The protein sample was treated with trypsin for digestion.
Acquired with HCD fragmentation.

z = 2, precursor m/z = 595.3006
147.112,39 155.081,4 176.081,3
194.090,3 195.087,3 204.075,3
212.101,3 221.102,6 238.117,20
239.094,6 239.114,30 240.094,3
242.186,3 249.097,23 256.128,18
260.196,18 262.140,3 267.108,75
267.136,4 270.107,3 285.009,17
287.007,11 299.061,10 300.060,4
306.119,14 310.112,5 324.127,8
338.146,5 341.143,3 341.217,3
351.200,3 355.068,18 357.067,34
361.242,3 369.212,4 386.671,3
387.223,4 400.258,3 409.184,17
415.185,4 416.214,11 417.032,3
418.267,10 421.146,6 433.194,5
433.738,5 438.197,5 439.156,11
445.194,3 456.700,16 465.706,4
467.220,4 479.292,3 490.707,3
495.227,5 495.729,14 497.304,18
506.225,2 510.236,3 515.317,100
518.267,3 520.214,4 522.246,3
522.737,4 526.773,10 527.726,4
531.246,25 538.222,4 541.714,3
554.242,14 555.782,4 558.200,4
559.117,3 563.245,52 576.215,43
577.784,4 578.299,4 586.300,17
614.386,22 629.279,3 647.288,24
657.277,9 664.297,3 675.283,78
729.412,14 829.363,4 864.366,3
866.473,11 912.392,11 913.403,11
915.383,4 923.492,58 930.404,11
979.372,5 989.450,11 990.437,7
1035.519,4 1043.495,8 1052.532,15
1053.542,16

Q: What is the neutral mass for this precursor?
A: It is 1188.587 Da, since (m/z − 1.00728) × 2 gives that value.

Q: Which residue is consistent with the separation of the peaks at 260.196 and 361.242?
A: Subtraction gives 101.046, which matches the residue mass of threonine (T) (101.048).

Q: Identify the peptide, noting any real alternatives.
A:
- HEGHDVPGTLK | 0.99

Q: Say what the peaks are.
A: [(147.11, "y1"), (260.20, "y2"), (361.24, "y3"), (418.27, "y4"), (515.32, "y5"), (614.39, "y6"), (729.41, "y7"), (866.47, "y8"), (433.74, "y8++"), (923.49, "y9"), (1052.53, "y10"), (526.77, "y10++"), (267.11, "b2"), (324.13, "b3"), (576.22, "b5"), (675.28, "b6"), (338.15, "b6++"), (386.67, "b7++"), (829.36, "b8"), (415.19, "b8++"), (930.40, "b9"), (465.71, "b9++"), (1043.50, "b10"), (522.25, "b10++"), (242.19, "y2-H2O"), (400.26, "y4-H2O"), (497.30, "y5-H2O"), (1035.52, "y10-NH3"), (249.10, "b2-H2O"), (306.12, "b3-H2O"), (558.20, "b5-H2O"), (657.28, "b6-H2O"), (912.39, "b9-H2O"), (456.70, "b9-H2O++"), (239.11, "a2"), (647.29, "a6"), (586.30, "precursor-H2O++"), (155.08, "int PG"), (195.09, "int GH"), (238.12, "int PGT-H2O"), (256.13, "int PGT"), (310.11, "int GHD"), (369.21, "int PGTL"), (409.18, "int GHDV"), (439.16, "int EGHD"), (913.40, "b9-H2O isotope"), (1053.54, "y10 isotope")]

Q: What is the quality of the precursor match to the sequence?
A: Calculation gives m/z 595.3016, hence an error of -1.8 ppm.

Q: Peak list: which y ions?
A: y1, y2, y3, y4, y5, y6, y7, y8, y9 and y10.

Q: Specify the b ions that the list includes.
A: b2, b3, b5, b6, b7, b8, b9 and b10.

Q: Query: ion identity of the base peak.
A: The identity of the m/z 515.317 peak is y5: the last 5 residues (PGTLK), charge 1+.